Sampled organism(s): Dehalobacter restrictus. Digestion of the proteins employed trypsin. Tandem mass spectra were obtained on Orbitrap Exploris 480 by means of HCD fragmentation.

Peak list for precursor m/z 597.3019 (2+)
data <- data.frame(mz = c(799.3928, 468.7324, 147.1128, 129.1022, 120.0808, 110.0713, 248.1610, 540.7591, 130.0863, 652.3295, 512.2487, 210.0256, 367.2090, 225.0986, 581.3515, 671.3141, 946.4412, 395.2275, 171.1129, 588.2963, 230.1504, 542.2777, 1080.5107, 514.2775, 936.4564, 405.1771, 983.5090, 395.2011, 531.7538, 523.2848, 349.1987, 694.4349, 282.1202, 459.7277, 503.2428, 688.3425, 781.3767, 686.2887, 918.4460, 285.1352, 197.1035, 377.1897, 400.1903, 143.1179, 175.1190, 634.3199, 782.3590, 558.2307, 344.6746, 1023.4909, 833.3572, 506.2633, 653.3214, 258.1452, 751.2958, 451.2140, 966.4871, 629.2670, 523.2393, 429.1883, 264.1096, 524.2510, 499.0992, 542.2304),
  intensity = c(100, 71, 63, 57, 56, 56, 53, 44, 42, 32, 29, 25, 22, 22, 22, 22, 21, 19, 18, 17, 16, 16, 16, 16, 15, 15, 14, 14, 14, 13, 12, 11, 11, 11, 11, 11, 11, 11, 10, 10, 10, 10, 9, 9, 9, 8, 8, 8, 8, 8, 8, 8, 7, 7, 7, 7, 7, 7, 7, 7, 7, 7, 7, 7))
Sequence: LGSHFEQFTK
Confidence: 99%
PTMs: none
Elemental formula: C55H80N14O16
Precursor mass error: +1.3 ppm
Share of listed intensity explained: 83%
Cleavages seen: 9 of 9
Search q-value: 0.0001
Source protein: YicC family protein (GQ588_11175, A0A857DM09)
Protein's organism: Dehalobacter restrictus
Annotation: y6 at 799.3928 | y7^2 at 468.7324 | y1 at 147.1128 | y1-H2O at 129.1022 | imm. F at 120.0808 | imm. H at 110.0713 | y2 at 248.1610 | y9^2 at 540.7591 | y1-NH3 at 130.0863 | y5 at 652.3295 | y8^2 at 512.2487 | a4 at 367.2090 | SH internal at 225.0986 | b6 at 671.3141 | b8 at 946.4412 | y3 at 395.2275 | b2 at 171.1129 | precursor-H2O^2 at 588.2963 | a3 at 230.1504 | b5 at 542.2777 | y9 at 1080.5107 | a5 at 514.2775 | y7 at 936.4564 | FEQ internal at 405.1771 | b4 at 395.2011 | y9-H2O^2 at 531.7538 | y4 at 523.2848 | GSH internal at 282.1202 | y7-H2O^2 at 459.7277 | y8-H2O^2 at 503.2428 | y7-H2O at 918.4460 | HF internal at 285.1352 | SH-CO internal at 197.1035 | b4-H2O at 377.1897 | b7^2 at 400.1903 | a2 at 143.1179 | y5-H2O at 634.3199 | y8 at 1023.4909 | y4-NH3 at 506.2633 | b3 at 258.1452 | GSHF internal at 429.1883 | GSH-H2O internal at 264.1096 | b9^2 at 524.2510